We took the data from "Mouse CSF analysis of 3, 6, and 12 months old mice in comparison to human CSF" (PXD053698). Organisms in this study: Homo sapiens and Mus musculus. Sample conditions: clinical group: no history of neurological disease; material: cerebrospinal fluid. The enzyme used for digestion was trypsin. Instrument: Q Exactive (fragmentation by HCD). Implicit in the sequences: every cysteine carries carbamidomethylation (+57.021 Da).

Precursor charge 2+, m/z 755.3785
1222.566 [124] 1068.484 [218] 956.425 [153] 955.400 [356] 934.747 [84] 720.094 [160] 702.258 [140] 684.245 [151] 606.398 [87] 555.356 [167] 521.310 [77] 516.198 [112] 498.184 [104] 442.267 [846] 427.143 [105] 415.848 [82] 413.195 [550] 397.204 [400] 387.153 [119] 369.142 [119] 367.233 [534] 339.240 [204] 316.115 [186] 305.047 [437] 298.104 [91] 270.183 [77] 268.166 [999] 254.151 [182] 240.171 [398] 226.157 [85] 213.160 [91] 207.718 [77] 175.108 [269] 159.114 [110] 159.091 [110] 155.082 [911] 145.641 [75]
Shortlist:
#1 EGEEADAPGVIPGIVG, 0.90
Calculated monoisotopic mass: 1508.7359 Da; Matched intensity: 54%; Protein match: CD99 antigen (CD99, P14209); Observed mass: 1508.742 Da; Order not fixed by the main ion series: E1-E3, E4-A5, D6-A7, P8-V10, P12-G13, V15-G16
Identified fragments: {"y2": 175.108, "internal-PGV": 254.151, "internal-IPG": 268.166, "y3-18": 270.183, "b3-18": 298.104, "b3": 316.115, "internal-PGVI": 367.233, "internal-GEEA": 387.153, "b4-18": 427.143, "y5": 442.267, "b5-18": 498.184, "b5": 516.198, "internal-PGVIPG": 521.310, "y6": 555.356, "b7-18": 684.245, "b7": 702.258, "b10": 955.400, "b11": 1068.484, "b13": 1222.566}